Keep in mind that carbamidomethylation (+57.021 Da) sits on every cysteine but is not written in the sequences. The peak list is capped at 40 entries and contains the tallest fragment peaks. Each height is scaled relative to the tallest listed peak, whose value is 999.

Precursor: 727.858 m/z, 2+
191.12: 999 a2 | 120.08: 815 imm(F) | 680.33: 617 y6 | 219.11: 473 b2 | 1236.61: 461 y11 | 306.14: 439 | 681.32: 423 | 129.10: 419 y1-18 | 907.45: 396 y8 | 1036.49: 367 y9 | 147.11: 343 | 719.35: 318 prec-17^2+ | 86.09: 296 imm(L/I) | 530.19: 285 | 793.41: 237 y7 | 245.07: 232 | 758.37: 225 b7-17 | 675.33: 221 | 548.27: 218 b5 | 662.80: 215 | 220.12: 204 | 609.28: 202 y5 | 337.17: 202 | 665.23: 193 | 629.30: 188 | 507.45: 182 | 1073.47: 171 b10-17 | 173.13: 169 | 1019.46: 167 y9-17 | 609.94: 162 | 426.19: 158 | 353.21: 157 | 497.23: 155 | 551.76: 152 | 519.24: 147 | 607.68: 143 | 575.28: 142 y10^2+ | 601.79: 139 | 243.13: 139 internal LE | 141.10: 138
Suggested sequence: AFSLENLADEFAK
Confidence: 99%
Mods: none
Theoretical neutral mass: 1453.7089 Da
Explained intensity: 59%
Bonds covered: 7 of 12
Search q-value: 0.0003
Measured neutral mass: 1453.701 Da

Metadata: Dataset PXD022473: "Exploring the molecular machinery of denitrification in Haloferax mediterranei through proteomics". Organism: Haloferax mediterranei ATCC 33500. Experimental condition: strain: R-4 (ATCC 33500); material: membrane fraction (detergent micelles); genotype: wild type; treatment: anaerobic with 50 mM nitrate (denitrifying); time: 6 days anaerobic incubation; medium: 20% salt water with 0.5% yeast extract; extract: Triton X-100 solubilised membrane proteins; method: reversed-phase peptide LC, positive ESI QTOF, Auto MS/MS. Enzyme used for proteolysis: trypsin. Fragmentation mode: CID.